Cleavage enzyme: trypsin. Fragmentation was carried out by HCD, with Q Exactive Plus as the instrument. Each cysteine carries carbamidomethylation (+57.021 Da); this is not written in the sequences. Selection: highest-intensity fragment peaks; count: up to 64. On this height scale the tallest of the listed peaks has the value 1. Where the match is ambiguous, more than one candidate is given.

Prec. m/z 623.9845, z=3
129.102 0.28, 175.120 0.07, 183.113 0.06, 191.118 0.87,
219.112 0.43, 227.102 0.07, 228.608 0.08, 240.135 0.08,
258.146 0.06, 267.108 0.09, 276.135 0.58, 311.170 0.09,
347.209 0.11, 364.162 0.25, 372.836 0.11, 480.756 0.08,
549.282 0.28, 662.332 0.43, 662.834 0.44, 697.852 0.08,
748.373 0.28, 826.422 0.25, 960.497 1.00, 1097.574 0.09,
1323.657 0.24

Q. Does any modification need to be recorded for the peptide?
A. No modification to report.

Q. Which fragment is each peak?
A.
y1 +R: 175.120
y8: 960.497
y8(2+): 480.756
y9 +H: 1097.574
y9(2+): 549.282
y11 +PE: 1323.657
y11(2+): 662.332
y12(2+) +A: 697.852
y13(2+) +T: 748.373
y15(2+) +GV: 826.422
b2 +AF: 219.112
b3 +G: 276.135
a2: 191.118
internal PE: 227.102
internal GVT-18: 240.135
internal GVT: 258.146
internal EH: 267.108
internal PEH: 364.162
y11(2+) M+1: 662.834

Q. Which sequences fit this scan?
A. AFGVTAPEHPEIMAMLR - 99%

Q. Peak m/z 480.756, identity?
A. That peak, m/z 480.756, is y8(2+): the last 8 residues (PEIMAMLR), charge 2+.

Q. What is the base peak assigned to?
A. The ion at m/z 960.497 is y8, corresponding to the last 8 residues (PEIMAMLR), charge 1+.

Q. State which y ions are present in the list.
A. y1, y8, y9, y11, y12, y13 and y15.